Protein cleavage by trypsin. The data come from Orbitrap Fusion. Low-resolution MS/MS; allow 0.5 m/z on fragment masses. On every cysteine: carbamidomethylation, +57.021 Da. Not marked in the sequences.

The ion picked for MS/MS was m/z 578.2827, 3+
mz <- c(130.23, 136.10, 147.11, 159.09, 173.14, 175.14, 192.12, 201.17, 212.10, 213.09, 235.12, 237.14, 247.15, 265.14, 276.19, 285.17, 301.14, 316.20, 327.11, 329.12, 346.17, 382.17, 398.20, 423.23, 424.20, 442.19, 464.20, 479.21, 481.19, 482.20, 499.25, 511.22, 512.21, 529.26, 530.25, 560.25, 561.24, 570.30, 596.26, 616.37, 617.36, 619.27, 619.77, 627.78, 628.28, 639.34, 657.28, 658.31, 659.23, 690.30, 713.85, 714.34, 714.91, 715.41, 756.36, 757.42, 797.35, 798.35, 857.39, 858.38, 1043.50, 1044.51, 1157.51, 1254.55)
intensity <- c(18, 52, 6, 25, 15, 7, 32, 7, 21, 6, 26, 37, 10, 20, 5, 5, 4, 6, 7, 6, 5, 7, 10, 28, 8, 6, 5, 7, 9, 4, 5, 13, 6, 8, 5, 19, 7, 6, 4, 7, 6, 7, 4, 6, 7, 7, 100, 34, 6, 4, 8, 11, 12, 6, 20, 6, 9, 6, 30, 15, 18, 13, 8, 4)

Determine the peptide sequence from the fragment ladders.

For the precursor at m/z 578.2827 in charge state 3+, the neutral mass is 1731.826 Da.

y-ion ladder, read starting at the C-terminus, from H2O plus a proton (19.018):
y1 147.11: +128.09 = K/Q
y2 276.19: +129.08 = E
y3 423.23: +147.04 = F
y4 560.25: +137.02 = H
y5 657.28: +97.03 = P
y6 756.36: +99.08 = V
y7 857.39: +101.03 = T
y8 1043.50: +186.11 = W
y9 1157.51: +114.01 = N
y10 1254.55: +97.04 = P
From the end of the y ladder to the whole peptide (MH+): 478.28 = an unresolved gap

The b series goes from the N-terminus, and its starting value is a proton (1.007):
b2 265.14: +264.13 = a gap that could be T + Y
b4 479.21: +214.07 = a gap that could be D + V, or L/I + T
b6 690.30: +211.09 = a gap that could be N + P

From these steps alone: <gap 264.13><gap 214.07>PNWTVPHFE(K/Q).

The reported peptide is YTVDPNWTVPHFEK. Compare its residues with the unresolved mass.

- YT: calculated 264.111, observed 264.13
- VD: calculated 214.095, observed 214.07
Peptide mass: 1731.826 Da (calculated).

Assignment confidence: very high
Interpreted peaks: 657.28 = y5, 136.10 = Y immonium, 237.14 = a2, 658.31 = y5 isotope, 857.39 = y7, 423.23 = y3, 159.09 = W immonium, 212.10 = y3^2, 756.36 = y6, 265.14 = b2, 560.25 = y4, 1043.50 = y8, 1044.51 = y8 isotope, 247.15 = b2-H2O, 1157.51 = y9, 424.20 = y3 isotope, 639.34 = y5-H2O, 561.24 = y4 isotope, 479.21 = b4, 570.30 = y9-H2O^2, 627.78 = y10^2, 147.11 = y1, 757.42 = y6 isotope, 329.12 = y5^2, 346.17 = b3-H2O, 276.19 = y2, 690.30 = b6, 1254.55 = y10